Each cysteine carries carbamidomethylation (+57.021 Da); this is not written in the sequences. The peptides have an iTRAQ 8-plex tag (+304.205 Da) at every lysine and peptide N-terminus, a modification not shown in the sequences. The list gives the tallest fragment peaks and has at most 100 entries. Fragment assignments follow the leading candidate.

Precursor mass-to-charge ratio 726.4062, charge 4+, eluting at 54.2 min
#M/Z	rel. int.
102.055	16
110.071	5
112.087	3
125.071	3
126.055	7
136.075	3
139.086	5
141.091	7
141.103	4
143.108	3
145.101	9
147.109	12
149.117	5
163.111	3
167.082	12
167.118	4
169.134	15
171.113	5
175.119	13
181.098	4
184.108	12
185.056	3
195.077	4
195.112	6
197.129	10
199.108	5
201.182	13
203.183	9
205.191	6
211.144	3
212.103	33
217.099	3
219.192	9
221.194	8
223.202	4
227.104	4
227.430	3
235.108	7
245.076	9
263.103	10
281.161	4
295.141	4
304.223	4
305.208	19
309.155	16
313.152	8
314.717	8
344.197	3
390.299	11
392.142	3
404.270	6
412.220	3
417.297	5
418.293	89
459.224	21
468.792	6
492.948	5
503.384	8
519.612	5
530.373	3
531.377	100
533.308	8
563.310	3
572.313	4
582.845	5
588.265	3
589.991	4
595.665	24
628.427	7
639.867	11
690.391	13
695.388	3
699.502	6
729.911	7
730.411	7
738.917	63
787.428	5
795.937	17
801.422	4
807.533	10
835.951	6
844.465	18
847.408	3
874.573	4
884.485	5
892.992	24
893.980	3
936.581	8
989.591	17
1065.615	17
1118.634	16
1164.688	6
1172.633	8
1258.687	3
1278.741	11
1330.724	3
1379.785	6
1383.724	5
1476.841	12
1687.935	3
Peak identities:
ion	m/z
y1 +R	175.119
y4 +SLK	807.533
y4++	404.270
y5 +E	936.581
y5++	468.792
y6 +E	1065.615
y6++	533.308
y7 +V	1164.688
y7++	582.845
y8 +N	1278.741
y8++	639.867
y9 +T	1379.785
y9++	690.391
y10 +P	1476.841
y10++	738.917
y10+++	492.948
y11++ +N	795.937
y12 +P	1687.935
y12++	844.465
y12+++	563.310
y13++ +P	892.992
y13+++	595.665
b1 +I	418.293
b2 +L	531.377
b3 +P	628.427
b5 +VF	874.573
b6 +D	989.591
b7 +E	1118.634
y10-H2O++	729.911
y10-NH3++	730.411
y11-NH3++	787.428
y12-NH3++	835.951
y13-NH3++	884.485
a1	390.299
a2	503.384
PP-CO internal	167.118
PV-CO internal	169.134
PT-CO internal	171.113
PT-H2O internal	181.098
PN-CO internal	184.108
PP internal	195.112
PV internal	197.129
PT internal	199.108
LP internal	211.144
PN internal	212.103
EP internal	227.104
FD-CO internal	235.108
DE internal	245.076
FD internal	263.103
NPT-H2O internal	295.141
PPN internal	309.155
NPT internal	313.152
PVF internal	344.197
FDE internal	392.142
PTNV internal	412.220
PVFD internal	459.224
PVFDE internal	588.265
imm E	102.055
imm R-NH3	112.087
Top candidate: ILPVFDEPPNPTNVEESLKR
Probability: 0.99
Formula: C117[13C]14H212N32[15N]2O39
Calculated mass: 2901.6061 Da
Precursor error: -3.6 ppm
Bonds covered: 16 of 19
Observed mass: 2901.596 Da
Order not fixed by the main ion series: V4-F5, S17-K19

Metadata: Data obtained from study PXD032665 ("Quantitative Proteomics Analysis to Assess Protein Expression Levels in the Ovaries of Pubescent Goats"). The sample was sourced from Capra hircus. The sample: strain: Anhui white goat; material: ovary; itraq mix: prepubertal and pubertal ovaries. Protease: trypsin. The mass spectrometer was Q Exactive HF.